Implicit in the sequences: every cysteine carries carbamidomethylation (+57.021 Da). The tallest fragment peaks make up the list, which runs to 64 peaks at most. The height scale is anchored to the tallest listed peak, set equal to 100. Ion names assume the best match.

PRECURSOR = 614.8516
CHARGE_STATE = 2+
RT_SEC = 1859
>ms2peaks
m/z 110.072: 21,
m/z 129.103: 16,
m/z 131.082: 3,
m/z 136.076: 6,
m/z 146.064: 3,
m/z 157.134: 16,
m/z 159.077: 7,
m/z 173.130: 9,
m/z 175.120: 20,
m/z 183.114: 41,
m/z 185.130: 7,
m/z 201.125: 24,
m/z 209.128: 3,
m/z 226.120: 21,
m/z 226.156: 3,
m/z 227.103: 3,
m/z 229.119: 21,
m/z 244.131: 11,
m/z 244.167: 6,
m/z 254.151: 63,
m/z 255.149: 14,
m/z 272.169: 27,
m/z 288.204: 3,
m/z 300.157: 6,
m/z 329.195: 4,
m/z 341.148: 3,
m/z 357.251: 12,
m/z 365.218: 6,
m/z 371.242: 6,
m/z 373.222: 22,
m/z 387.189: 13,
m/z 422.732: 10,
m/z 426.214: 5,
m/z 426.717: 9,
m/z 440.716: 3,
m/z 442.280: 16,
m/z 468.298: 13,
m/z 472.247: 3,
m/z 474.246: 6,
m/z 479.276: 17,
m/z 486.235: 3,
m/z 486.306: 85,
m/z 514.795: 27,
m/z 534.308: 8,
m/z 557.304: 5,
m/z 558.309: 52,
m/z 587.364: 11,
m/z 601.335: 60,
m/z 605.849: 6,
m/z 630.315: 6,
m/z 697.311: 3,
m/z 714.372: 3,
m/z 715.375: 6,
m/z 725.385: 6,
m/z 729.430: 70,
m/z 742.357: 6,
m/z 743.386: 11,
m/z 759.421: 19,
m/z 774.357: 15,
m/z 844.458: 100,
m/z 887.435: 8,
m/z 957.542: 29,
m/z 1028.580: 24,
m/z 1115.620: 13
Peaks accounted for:
* 131.082 = int. SA-CO
* 157.134 = int. AI-CO
* 159.077 = int. SA
* 173.130 = a2
* 175.120 = y1
* 183.114 = b2-H2O
* 185.130 = int. AI
* 201.125 = b2
* 229.119 = int. ID
* 244.131 = int. DK
* 244.167 = a3
* 254.151 = b3-H2O
* 255.149 = y2-NH3
* 300.157 = int. AID
* 365.218 = y6++
* 373.222 = y3
* 387.189 = int. SAID
* 422.732 = y7++
* 468.298 = y4-H2O
* 472.247 = int. IDKD
* 486.306 = y4
* 514.795 = y9++
* 558.309 = y10++
* 601.335 = y5
* 605.849 = p-H2O++
* 725.385 = b7-H2O
* 729.430 = y6
* 844.458 = y7
* 1028.580 = y9
* 1115.620 = y10
Match: ISAIDKDITPR - 99%
Modifications: none | Molecular formula: C53H93N15O18 | Precursor mass error: +5.2 ppm | Share of listed intensity explained: 70% | Observed mass: 1227.689 Da
Apparently also in the isolation window: MDERPIHAEPQYPVR, 3+, precursor 613.31. Ions: y3 371.242, y4 534.308, b6 742.357, y6 759.421

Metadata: Sample organism: Homo sapiens. Fragmentation: HCD.